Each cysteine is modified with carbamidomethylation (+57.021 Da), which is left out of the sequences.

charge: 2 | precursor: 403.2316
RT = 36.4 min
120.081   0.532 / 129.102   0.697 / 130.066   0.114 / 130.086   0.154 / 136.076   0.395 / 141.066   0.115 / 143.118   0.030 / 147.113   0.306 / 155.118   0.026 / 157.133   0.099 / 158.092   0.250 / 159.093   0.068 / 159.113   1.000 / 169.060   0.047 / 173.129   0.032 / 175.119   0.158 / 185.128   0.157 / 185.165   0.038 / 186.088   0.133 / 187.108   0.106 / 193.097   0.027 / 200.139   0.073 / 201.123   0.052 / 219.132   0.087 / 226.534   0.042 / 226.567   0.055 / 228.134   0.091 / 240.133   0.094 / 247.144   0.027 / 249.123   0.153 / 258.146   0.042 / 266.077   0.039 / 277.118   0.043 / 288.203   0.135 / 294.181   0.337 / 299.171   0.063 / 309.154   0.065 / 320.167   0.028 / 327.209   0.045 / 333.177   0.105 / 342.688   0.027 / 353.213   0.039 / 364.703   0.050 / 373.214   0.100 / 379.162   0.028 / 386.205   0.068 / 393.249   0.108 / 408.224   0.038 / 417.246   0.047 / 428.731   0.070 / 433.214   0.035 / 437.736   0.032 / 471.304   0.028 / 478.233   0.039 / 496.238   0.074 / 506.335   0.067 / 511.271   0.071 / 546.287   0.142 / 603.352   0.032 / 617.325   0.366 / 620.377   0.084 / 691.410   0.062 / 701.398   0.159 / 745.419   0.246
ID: NANLVFK, probability 99%
Modifications: none; Elemental formula: C37H60N10O10; Theoretical neutral mass: 804.4494 Da; Error: -0.9 ppm; Intensity explained: 36%; Bonds covered: 6 of 6; Protein's organism: Fervidobacterium pennivorans; Precursor neutral mass: 804.449 Da; Order not shown by the fragments: none
Annotation: 147.113 y1 | 294.181 y2 | 393.249 y3 | 506.335 y4 | 620.377 y5 | 691.410 y6 | 186.088 b2 | 129.102 y1-H2O | 130.086 y1-NH3 | 603.352 y5-NH3 | 169.060 b2-NH3 | 158.092 a2 | 299.171 int. ANL | 120.081 imm(F) | 159.093 a2 iso1

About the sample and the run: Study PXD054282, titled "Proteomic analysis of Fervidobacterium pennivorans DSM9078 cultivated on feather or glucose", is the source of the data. Origin (species): Fervidobacterium pennivorans DSM 9078. The study asks which enzymes the thermophilic anaerobe Fervidobacterium pennivorans DSM 9078 uses to degrade chicken feather keratin. Cells were grown with feather or glucose as the sole carbon source, and both the cellular proteome and the exoproteome were analysed by label-free shotgun proteomics. Recorded for this sample: strain: DSM 9078; genome: CP003260. The sample was digested using trypsin. The measurements were made on Orbitrap Exploris 480.